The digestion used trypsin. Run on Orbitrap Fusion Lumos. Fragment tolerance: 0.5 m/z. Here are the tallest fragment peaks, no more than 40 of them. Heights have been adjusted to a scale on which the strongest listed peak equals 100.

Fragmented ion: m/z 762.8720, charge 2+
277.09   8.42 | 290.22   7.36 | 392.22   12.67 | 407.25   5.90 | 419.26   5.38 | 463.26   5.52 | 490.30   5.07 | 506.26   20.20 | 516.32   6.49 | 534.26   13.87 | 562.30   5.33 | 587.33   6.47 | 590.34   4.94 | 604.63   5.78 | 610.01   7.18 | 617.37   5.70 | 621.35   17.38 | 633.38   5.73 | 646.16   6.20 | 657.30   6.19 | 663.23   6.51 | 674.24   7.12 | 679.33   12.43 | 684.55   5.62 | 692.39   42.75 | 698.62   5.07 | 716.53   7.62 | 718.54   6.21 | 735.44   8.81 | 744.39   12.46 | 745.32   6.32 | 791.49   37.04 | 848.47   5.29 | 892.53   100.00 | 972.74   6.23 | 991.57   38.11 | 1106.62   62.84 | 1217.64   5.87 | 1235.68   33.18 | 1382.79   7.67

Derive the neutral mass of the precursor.
By the relation M = (m/z − 1.00728) × 2, M is 1523.729 Da.

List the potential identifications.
{"AAFEDVTVADVMTR": "99%"}

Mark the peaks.
407.25 y3, 621.35 y5, 692.39 y6, 791.49 y7, 892.53 y8, 991.57 y9, 1106.62 y10, 1235.68 y11, 1382.79 y12, 290.22 b3, 419.26 b4, 534.26 b5, 633.38 b6, 1217.64 y11-H2O, 718.54 y13-H2O^2, 516.32 b5-H2O, 716.53 b7-H2O, 506.26 y4 or a5